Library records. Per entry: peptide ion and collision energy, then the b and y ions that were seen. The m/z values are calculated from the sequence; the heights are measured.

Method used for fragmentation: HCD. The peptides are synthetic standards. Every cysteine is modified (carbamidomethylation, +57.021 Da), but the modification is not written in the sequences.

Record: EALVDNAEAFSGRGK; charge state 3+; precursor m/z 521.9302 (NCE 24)
201.087;5 b2
314.171;2 b3
461.741;3 y9^2+
504.289;2 y5
518.762;11 y10^2+
576.276;100 y11^2+
625.810;51 y12^2+
651.357;2 y6
682.352;19 y13^2+
717.870;2 y14^2+
722.394;2 y7

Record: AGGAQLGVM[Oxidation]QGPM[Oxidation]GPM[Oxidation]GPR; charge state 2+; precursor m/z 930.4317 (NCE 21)
329.193;3 y3
385.183;3 b5
498.267;6 b6
555.289;1 b7
573.281;2 y5
630.303;4 y6
654.357;5 b8
738.344;3 y14^2+
801.392;2 b9
802.373;3 y15^2+
866.402;2 y17^2+
874.391;4 y8
929.451;4 b10
931.412;100 y9
986.472;2 b11
1059.471;3 y10
1206.506;4 y11
1230.561;1 b13
1362.596;5 y13
1475.680;1 y14

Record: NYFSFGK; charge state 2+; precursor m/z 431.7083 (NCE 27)
147.113;7 y1
204.134;30 y2
278.114;11 b2
293.155;2 y5^2+
351.203;28 y3
374.687;3 y6^2+
425.182;4 b3
438.235;69 y4
585.303;100 y5
748.366;13 y6

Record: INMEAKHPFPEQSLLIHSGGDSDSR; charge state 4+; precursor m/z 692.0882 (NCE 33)
175.119;14 y1
228.134;41 b2
262.151;100 y2
359.175;3 b3
459.189;28 y9^2+
461.234;3 b8^2+
464.210;21 y4
515.731;4 y10^2+
534.768;2 b9^2+
566.608;12 y16^3+
572.273;2 y11^2+
628.815;4 y12^2+
636.258;3 y6
672.331;7 y13^2+
687.349;6 b6
693.280;33 y7
693.668;2 y19^3+
711.845;2 b12^2+
736.360;8 y14^2+
755.361;7 b13^2+
760.045;5 y21^3+
780.312;69 y8
800.882;8 y15^2+
803.059;2 y22^3+
811.903;4 b14^2+
824.408;24 b7
835.401;2 b23^3+
846.740;5 y23^3+
849.408;39 y16^2+
868.445;6 b15^2+
884.754;5 y24^3+
917.371;58 y9
922.942;7 y17^2+
971.469;20 y18^2+
1030.455;23 y10
1039.998;4 y19^2+
1065.544;3 b19^2+
1068.530;5 b9
1139.564;3 y21^2+
1143.539;14 y11
1256.623;3 y12
1343.655;6 y13

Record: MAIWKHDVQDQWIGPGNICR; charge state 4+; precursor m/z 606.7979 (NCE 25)
175.119;3 y1
203.085;7 b2
316.169;4 b3
335.150;5 y2
358.679;51 y6^2+
387.190;35 y7^2+
443.732;3 y8^2+
448.234;5 y3
502.248;2 b4
513.578;7 b12^3+
555.282;1 b9^2+
562.277;9 y4
570.280;2 b14^3+
612.795;8 b10^2+
619.298;21 y5
676.824;40 b11^2+
697.347;3 b18^3+
716.351;43 y6
769.864;63 b12^2+
773.372;100 y7
826.406;11 b13^2+
854.917;10 b14^2+
886.456;6 y8
981.497;1 b8
988.975;2 b17^2+
1224.583;2 b10
1352.642;1 b11